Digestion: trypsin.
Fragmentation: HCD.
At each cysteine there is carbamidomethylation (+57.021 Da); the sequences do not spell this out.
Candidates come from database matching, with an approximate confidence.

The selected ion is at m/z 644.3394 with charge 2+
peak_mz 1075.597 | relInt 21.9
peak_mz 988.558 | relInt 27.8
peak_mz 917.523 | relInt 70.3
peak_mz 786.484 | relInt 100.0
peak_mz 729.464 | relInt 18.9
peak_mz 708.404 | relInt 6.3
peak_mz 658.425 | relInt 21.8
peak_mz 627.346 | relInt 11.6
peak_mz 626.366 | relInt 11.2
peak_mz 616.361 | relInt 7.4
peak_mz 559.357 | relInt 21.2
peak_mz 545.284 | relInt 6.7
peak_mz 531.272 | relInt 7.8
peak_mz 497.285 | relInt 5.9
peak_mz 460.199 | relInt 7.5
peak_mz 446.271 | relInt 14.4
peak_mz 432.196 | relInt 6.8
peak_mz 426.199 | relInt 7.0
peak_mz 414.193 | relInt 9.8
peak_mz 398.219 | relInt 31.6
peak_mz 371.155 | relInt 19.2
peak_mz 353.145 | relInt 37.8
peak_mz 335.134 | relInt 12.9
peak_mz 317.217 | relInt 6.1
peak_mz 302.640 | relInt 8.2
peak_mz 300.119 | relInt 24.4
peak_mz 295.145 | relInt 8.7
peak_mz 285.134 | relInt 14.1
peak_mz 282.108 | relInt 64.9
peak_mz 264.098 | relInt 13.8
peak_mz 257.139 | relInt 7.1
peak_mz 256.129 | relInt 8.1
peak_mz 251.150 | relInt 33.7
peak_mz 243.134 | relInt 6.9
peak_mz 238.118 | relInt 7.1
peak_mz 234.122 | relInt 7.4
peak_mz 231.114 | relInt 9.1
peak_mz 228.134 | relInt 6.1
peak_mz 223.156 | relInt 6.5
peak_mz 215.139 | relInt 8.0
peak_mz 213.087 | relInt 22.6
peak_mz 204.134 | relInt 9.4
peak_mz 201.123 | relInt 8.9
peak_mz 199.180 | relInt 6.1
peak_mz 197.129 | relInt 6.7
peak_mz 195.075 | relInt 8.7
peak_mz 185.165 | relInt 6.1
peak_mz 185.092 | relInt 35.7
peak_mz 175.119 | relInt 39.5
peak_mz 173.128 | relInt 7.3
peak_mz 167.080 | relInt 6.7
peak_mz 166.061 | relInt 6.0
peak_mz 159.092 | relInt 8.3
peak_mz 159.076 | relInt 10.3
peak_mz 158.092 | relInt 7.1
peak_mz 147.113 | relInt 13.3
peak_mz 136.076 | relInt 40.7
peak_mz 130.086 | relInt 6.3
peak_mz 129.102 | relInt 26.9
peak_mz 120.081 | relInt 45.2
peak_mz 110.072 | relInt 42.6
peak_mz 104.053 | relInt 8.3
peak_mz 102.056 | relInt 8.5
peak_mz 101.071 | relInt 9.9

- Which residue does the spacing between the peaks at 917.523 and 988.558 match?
  Peak-to-peak difference 71.035; matches alanine (A), residue mass 71.037.

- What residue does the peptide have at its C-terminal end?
  R (arginine).

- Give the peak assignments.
  175.119 y1
446.271 y4
559.357 y5
658.425 y6
729.464 y7
786.484 y8
917.523 y9
988.558 y10
1075.597 y11
213.087 b2
300.119 b3
371.155 b4
158.092 y1-NH3
195.075 b2-H2O
282.108 b3-H2O
353.145 b4-H2O
185.092 a2
159.076 int. SA
173.128 int. LS-CO
201.123 int. LS
228.134 int. GAV
238.118 int. PSA-H2O
256.129 int. PSA
104.053 M immonium

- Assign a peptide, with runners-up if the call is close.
  DPSAMGAVLSALR
Probability: 99%